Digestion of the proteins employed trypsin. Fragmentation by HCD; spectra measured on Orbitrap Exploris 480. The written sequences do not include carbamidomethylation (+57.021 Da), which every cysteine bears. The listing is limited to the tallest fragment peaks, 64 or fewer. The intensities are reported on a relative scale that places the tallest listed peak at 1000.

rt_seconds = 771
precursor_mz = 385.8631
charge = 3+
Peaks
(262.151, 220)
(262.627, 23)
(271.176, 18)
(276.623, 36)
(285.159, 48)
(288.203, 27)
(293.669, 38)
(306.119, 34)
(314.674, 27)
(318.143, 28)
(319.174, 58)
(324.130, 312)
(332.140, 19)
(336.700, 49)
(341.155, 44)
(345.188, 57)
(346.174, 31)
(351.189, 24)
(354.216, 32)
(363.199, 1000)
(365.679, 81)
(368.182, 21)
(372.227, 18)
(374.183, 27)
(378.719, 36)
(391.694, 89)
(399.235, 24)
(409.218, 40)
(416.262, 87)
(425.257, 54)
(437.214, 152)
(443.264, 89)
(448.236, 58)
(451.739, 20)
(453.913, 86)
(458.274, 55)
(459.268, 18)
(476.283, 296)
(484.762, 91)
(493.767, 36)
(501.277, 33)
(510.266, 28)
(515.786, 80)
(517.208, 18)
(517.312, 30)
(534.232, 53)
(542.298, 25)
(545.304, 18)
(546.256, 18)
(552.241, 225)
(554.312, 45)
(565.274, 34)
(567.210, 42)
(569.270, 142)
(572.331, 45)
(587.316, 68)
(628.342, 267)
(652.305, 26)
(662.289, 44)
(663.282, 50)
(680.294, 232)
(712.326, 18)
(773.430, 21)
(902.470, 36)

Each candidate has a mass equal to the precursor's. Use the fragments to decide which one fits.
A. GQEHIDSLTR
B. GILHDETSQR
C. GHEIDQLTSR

C; GHEIDQLTSR. Matching the b and y ions to the spectrum gives 3 for A, 0 for B and 8 for C.

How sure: secure, 99%
Matched peaks: y3 = 363.199 | b3 = 324.130 | y4 = 476.283 | b6 = 680.294 | b5 = 552.241 | y2 = 262.151 | b4 = 437.214 | y5-NH3 = 587.316 | y3-H2O = 345.188 | y4-H2O = 458.274 | b5-H2O = 534.232 | b6-H2O = 662.289 | a4 = 409.218 | y5-H2O++ = 293.669 | b5++ = 276.623 | b3-H2O = 306.119 | y3-NH3 = 346.174 | a6 = 652.305 | b6-NH3++ = 332.140
Probably co-isolated: KAATALETKPDGLAR (4+, m/z 386.22): b3 = 271.176 | b4 = 372.227 | y4 = 416.262 | b5 = 443.264 | y6 = 628.342